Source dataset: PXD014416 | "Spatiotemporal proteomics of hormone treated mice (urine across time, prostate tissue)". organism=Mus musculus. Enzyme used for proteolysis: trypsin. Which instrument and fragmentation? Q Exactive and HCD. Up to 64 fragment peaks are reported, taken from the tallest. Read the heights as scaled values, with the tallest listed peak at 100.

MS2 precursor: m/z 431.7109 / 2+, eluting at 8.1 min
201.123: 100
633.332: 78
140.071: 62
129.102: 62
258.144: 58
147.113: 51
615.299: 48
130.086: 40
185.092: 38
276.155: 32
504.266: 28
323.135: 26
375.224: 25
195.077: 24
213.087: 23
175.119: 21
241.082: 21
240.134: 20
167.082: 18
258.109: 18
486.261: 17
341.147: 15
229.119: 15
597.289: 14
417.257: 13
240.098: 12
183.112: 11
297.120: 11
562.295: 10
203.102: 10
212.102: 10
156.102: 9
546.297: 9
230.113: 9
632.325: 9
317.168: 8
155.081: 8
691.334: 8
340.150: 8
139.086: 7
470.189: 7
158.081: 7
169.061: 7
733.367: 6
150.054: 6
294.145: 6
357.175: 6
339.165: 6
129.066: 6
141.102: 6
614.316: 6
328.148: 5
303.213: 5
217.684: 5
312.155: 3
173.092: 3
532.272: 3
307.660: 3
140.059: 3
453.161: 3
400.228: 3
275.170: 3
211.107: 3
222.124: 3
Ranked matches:
1. ETQEVEK (almost certain)
Chemical formula: C35H59N9O16
Mass error: -0.8 ppm
Share of listed intensity explained: 39%
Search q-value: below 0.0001
Precursor neutral mass: 861.407 Da
What each peak is: y1-H2O+ (129.102), y1-NH3+ (130.086), y1+ (147.113), a2+ (203.102), b2-H2O+ (213.087), y2-H2O+ (258.144), y2+ (276.155), y5-H2O++ (307.660), int QEV-H2O (339.165), b3-H2O+ (341.147), int QEV (357.175), y3+ (375.224), b4-H2O+ (470.189), y4+ (504.266), y5-H2O+ (614.316), y5-NH3+ (615.299), y5+ (632.325), y6+ (733.367)